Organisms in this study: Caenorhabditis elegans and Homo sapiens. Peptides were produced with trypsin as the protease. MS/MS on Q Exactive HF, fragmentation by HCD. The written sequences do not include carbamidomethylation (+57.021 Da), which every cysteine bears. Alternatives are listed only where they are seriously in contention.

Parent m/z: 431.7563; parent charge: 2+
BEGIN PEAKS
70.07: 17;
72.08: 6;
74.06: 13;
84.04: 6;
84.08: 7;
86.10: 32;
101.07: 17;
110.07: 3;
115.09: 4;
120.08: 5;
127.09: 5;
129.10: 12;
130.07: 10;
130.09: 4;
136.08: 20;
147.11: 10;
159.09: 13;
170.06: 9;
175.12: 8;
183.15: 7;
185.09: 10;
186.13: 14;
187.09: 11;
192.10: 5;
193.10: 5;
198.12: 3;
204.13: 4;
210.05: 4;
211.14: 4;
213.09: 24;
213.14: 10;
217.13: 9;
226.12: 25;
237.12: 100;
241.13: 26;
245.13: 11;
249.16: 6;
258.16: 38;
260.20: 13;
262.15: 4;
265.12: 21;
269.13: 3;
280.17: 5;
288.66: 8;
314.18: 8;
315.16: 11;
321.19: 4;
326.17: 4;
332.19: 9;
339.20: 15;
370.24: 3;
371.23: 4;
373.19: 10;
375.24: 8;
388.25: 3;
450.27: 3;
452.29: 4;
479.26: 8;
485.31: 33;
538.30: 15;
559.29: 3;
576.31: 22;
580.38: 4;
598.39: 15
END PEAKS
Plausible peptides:
1. TYLPQLK (0.99)
Mods: none | Chemical formula: C41H67N9O11 | Theoretical neutral mass: 861.4960 Da | Precursor error: +2.4 ppm | Intensity explained: 46% | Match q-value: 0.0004 | Protein match: Glutamate carboxypeptidase 2 homolog (gcp-2.1, P91406) | Protein positions: 617-623 | Organism: Caenorhabditis elegans
Matched peaks:
BEGIN PEAKS
70.07: 17 <imm. P>;
72.08: 6 <unknown>;
74.06: 13 <a1>;
84.04: 6 <imm. Q-NH3>;
84.08: 7 <imm. K-NH3>;
86.10: 32 <imm. L/I>;
101.07: 17 <imm. Q>;
110.07: 3 <unknown>;
115.09: 4 <unknown>;
120.08: 5 <unknown>;
127.09: 5 <unknown>;
129.10: 12 <y1-H2O>;
130.07: 10 <unknown>;
130.09: 4 <y1-NH3>;
136.08: 20 <imm. Y>;
147.11: 10 <y1>;
159.09: 13 <unknown>;
170.06: 9 <unknown>;
175.12: 8 <unknown>;
183.15: 7 <unknown>;
185.09: 10 <unknown>;
186.13: 14 <unknown>;
187.09: 11 <unknown>;
192.10: 5 <unknown>;
193.10: 5 <unknown>;
198.12: 3 <unknown>;
204.13: 4 <unknown>;
210.05: 4 <unknown>;
211.14: 4 <unknown>;
213.09: 24 <unknown>;
213.14: 10 <unknown>;
217.13: 9 <unknown>;
226.12: 25 <unknown>;
237.12: 100 <a2>;
241.13: 26 <unknown>;
245.13: 11 <unknown>;
249.16: 6 <unknown>;
258.16: 38 <unknown>;
260.20: 13 <y2>;
262.15: 4 <unknown>;
265.12: 21 <b2>;
269.13: 3 <unknown>;
280.17: 5 <unknown>;
288.66: 8 <unknown>;
314.18: 8 <unknown>;
315.16: 11 <unknown>;
321.19: 4 <unknown>;
326.17: 4 <unknown>;
332.19: 9 <unknown>;
339.20: 15 <internal-LPQ>;
370.24: 3 <y3-H2O>;
371.23: 4 <y3-NH3>;
373.19: 10 <unknown>;
375.24: 8 <unknown>;
388.25: 3 <y3>;
450.27: 3 <unknown>;
452.29: 4 <internal-LPQL>;
479.26: 8 <unknown>;
485.31: 33 <y4>;
538.30: 15 <unknown>;
559.29: 3 <unknown>;
576.31: 22 <unknown>;
580.38: 4 <unknown>;
598.39: 15 <y5>
END PEAKS